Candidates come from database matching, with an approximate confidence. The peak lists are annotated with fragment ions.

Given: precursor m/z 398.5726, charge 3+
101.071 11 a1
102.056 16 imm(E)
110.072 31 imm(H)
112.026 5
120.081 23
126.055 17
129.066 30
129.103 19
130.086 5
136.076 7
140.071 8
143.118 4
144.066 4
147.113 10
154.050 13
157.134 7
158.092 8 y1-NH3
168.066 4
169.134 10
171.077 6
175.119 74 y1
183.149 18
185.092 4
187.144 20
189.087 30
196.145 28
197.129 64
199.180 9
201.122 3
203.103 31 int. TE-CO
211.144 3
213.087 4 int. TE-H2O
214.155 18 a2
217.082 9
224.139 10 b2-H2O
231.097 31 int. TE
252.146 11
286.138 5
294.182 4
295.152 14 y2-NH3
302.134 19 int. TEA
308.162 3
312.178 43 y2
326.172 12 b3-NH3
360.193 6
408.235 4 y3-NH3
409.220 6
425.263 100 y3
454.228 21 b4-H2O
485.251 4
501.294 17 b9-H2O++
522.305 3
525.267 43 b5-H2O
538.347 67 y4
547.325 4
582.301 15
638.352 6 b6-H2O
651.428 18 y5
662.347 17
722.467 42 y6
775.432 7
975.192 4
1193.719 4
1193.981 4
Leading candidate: QITEALILHR
Certainty: 0.99
Mods: none | Formula: C53H92N16O15 | Calculated mass: 1192.6928 Da | Precursor error: +2.6 ppm | Protein: Peptide ABC transporter ATPase (TPE_2089, S6A1C2) | Observed mass: 1192.696 Da

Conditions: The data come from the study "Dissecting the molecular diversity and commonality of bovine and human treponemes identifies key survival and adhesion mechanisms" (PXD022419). The proteins underwent trypsin digestion. The experiment used Q Exactive as its mass spectrometer.